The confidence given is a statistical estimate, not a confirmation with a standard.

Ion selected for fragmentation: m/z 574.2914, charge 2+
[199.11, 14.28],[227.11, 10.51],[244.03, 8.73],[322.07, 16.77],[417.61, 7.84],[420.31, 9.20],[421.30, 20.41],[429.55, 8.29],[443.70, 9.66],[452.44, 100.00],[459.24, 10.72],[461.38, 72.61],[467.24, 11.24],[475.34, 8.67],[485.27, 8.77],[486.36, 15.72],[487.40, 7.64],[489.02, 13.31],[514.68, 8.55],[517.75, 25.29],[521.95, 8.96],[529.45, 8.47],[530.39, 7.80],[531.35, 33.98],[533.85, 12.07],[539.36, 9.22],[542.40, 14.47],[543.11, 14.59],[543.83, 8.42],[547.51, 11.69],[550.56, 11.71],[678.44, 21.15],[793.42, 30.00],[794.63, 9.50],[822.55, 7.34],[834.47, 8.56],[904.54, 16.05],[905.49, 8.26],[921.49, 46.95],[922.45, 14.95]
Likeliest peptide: LLQDQEVM[Oxidation]R (firm)
Calculated monoisotopic mass: 1146.5703 Da
Precursor error: -1.8 ppm
Cleavages seen: 7 of 8
Identified fragments:
199.11,a2
227.11,b2
322.07,y2
421.30,y3
452.44,b4-H2O or y7-H2O++
461.38,y7++
517.75,y8++
550.56,y4
678.44,y5
793.42,y6
904.54,y7-NH3
905.49,y7-NH3 isotope
921.49,y7
922.45,y7 isotope

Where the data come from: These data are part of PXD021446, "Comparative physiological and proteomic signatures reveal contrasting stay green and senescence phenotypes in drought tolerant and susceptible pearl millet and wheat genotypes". Species in the dataset: Triticum aestivum and [Pennisetum] glaucum subsp. monodii. Sample details: extract: total protein, SDS-PAGE pre-fractionated, in-gel tryptic digest. Proteolysis: trypsin. These are CID spectra acquired on LTQ Orbitrap Elite. Fragment tolerance: 0.5 m/z.